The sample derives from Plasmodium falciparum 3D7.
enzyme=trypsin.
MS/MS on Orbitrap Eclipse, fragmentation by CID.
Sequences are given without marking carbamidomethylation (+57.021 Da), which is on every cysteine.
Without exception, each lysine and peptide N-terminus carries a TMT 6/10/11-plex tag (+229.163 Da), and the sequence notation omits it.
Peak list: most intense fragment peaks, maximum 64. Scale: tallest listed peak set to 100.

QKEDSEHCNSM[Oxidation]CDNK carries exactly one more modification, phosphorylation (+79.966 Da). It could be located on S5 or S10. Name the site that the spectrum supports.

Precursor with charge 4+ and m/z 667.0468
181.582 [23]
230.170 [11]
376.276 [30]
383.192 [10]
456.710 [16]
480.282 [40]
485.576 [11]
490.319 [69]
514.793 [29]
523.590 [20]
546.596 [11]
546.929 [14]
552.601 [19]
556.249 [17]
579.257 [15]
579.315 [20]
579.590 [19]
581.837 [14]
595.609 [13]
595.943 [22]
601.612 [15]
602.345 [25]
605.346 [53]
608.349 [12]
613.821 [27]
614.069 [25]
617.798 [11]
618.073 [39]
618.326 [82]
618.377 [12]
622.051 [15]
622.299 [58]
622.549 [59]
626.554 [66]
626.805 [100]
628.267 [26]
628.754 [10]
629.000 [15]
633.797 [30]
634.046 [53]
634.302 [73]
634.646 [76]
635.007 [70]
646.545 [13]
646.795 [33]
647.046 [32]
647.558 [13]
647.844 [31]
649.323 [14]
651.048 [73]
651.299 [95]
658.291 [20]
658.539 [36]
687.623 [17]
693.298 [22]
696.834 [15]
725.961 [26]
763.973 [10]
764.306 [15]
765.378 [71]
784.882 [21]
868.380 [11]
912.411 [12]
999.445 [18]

With the modification at S5, the peptide reads QKEDS[Phospho]EHCNSM[Oxidation]CDNK. b9 3+ at 556.249, b7 2+ at 696.834 and y6 at 999.445: consistent with S5, not with S10.

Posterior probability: 99%
Identified fragments: y1 at 376.276 | y2 at 490.319 | y3 at 605.346 | y4 at 765.378 | y4 2+ at 383.192 | y5 at 912.411 | y5 2+ at 456.710 | y6 at 999.445 | b4 2+ at 480.282 | b7 2+ at 696.834 | b9 3+ at 556.249 | b13 3+ at 725.961 | b14 3+ at 763.973 | y8-NH3 2+ at 628.754 | b5-H3PO4 2+ at 514.793 | b6-H3PO4 2+ at 579.315 | b7-H3PO4 2+ at 647.844 | b9-H3PO4 2+ at 784.882 | b10-H2O 2+ at 868.380 | p-CH4SO 4+ at 651.048 | intact tag at 230.170 | p-CH4SO 4+ 13C at 651.299 | b14 3+ 13C at 764.306